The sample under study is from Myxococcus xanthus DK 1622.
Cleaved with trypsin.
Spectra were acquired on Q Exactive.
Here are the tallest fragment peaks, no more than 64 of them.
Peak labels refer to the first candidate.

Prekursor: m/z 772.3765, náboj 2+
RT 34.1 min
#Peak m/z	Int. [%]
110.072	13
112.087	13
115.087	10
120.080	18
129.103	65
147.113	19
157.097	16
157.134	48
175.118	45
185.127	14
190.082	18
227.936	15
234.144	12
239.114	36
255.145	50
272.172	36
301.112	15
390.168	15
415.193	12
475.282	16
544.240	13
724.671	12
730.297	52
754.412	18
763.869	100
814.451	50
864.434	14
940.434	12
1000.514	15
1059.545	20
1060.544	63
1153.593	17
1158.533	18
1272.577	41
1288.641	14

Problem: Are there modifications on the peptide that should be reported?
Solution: No reportable modification.

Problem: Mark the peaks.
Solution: 175.118 is y1 +R, 272.172 is y2 +P, 814.451 is y7, 1000.514 is y9 +GE, 415.193 is b3 +REE, 544.240 is b4 +E, 730.297 is b6 +GE, 940.434 is b8 +PL, 1158.533 is b10 +FA, 1272.577 is b11 +N, 255.145 is y2-NH3, 763.869 is prec-NH3^2, 112.087 is R-NH3 immonium, 120.080 is F immonium

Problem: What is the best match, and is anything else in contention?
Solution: REEEGEPLFANPR
P(correct): 0.99

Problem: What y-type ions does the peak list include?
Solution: y1, y2, y7 and y9.